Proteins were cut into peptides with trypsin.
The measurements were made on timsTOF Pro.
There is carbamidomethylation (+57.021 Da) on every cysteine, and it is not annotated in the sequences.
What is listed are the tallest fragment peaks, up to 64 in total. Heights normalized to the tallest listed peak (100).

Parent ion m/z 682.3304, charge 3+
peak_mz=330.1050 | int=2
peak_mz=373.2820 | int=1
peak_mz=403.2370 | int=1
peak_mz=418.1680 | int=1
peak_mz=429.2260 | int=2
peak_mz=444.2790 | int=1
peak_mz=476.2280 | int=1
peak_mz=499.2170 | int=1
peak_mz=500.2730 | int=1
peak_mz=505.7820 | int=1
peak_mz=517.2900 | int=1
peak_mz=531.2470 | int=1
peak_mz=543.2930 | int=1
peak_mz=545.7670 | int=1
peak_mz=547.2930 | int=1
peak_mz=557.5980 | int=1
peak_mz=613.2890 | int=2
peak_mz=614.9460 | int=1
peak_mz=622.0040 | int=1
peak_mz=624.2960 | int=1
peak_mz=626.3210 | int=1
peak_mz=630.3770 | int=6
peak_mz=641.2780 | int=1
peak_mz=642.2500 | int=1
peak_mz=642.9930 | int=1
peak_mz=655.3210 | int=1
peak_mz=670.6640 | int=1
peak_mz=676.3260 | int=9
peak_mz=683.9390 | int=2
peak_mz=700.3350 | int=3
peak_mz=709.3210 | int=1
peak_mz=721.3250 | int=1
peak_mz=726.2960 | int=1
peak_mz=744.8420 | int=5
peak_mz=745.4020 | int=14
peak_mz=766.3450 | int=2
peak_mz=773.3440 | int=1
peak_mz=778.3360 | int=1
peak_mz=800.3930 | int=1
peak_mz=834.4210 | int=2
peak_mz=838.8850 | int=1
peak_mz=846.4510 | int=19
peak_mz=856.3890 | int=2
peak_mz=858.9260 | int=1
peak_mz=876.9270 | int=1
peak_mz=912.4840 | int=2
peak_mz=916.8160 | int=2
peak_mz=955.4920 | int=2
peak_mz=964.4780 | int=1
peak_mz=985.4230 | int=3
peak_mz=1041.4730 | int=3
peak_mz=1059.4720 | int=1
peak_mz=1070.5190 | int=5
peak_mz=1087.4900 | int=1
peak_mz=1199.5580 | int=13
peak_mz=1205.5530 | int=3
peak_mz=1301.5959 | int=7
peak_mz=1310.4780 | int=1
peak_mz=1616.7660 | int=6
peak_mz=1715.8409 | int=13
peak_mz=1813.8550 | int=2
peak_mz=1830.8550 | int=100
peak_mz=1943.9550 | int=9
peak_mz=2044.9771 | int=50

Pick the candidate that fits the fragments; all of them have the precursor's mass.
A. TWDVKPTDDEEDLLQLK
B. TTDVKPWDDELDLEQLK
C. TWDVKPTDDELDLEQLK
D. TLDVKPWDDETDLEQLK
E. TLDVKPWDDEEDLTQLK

The peptide is TLDVKPWDDETDLEQLK (D).

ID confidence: 0.99
Interpreted peaks: 1830.86 is y_15; 846.45 is y_7; 745.40 is y_6; 1199.56 is b_10; 1715.84 is y_14; 1943.96 is y_16; 676.33 is precursor-18^3; 1616.77 is y_13; 630.38 is y_5; 1070.52 is b_9; 744.84 is y_12^2; 1205.55 is y_10; 955.49 is b_8; 1813.86 is y_15-17; 429.23 is b_4; 517.29 is y_4; 545.77 is y_9^2; 800.39 is y_13-17^2; 500.27 is y_4-17